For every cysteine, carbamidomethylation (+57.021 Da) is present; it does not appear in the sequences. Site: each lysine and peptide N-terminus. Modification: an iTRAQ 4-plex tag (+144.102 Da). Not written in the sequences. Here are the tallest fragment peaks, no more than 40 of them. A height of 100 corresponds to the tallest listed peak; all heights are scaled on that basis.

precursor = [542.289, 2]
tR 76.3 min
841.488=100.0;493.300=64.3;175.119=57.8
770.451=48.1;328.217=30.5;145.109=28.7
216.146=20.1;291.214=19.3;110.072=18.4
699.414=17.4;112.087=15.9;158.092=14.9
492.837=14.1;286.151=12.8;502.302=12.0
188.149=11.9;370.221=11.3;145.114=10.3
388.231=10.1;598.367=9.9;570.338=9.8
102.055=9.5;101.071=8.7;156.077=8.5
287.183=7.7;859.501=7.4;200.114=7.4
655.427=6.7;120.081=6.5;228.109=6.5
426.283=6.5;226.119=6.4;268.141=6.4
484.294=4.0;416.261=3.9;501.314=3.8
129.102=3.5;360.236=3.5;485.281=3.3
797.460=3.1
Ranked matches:
1) AATLS[Phospho]LQR | 99%
Modifications: phosphorylation on S5
Intensity explained: 56%
Backbone bonds with an ion: 6 of 7
Source protein: Unconventional myosin-Vb (Myo5b, P21271)
Position in protein: 790-797
Species: Mus musculus
Residues whose order the peaks leave open: L6-Q7
Interpreted peaks: prec-98^2 = 493.300 | y1 = 175.119 | y7-98 = 770.451 | cleaved tag = 145.109 | b1 = 216.146 | y6-98 = 699.414 | Imm-R-17 = 112.087 | y1-17 = 158.092 | y2-17 = 286.151 | a1 = 188.149 | b3-18 = 370.221 | b3 = 388.231 | y5-98 = 598.367 | b5-98 = 570.338 | Imm-Q = 101.071 | b2 = 287.183 | y3 = 416.261 | b4 = 501.314 | a3 = 360.236 | y4-98 = 485.281

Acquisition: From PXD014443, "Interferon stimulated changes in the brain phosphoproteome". Sample species: Mus musculus. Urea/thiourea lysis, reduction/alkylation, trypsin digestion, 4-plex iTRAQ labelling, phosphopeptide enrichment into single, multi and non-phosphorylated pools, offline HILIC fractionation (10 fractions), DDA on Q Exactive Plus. The sample: material: primary astrocytes; extract: singly phosphorylated peptides; fraction: 2. Proteins were subjected to digestion with trypsin.